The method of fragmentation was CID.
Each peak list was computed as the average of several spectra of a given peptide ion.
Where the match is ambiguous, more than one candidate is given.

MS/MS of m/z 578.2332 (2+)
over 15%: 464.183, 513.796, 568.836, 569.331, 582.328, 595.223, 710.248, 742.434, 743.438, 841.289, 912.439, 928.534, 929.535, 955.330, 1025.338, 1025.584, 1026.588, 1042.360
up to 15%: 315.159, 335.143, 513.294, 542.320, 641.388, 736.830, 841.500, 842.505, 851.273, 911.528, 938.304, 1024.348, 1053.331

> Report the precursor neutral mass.
1154.452 Da, calculated as (m/z − 1.00728) × 2.

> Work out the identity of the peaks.
y2 335.143 | y3 464.183 | y4 595.223 | y5 710.248 | y6 841.289 | y7 955.330 | y8 1042.360 | b3 315.159 | y7-17 938.304 | y8-18 1024.348 | y8-17 1025.338

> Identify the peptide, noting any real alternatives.
#1 ISNMDMEC[Carbamidomethyl]R 99%

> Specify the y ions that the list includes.
y2, y3, y4, y5, y6, y7 and y8.

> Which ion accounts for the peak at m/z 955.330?
It is y7 at m/z 955.330: the last 7 residues (NMDMECR), charge 1+.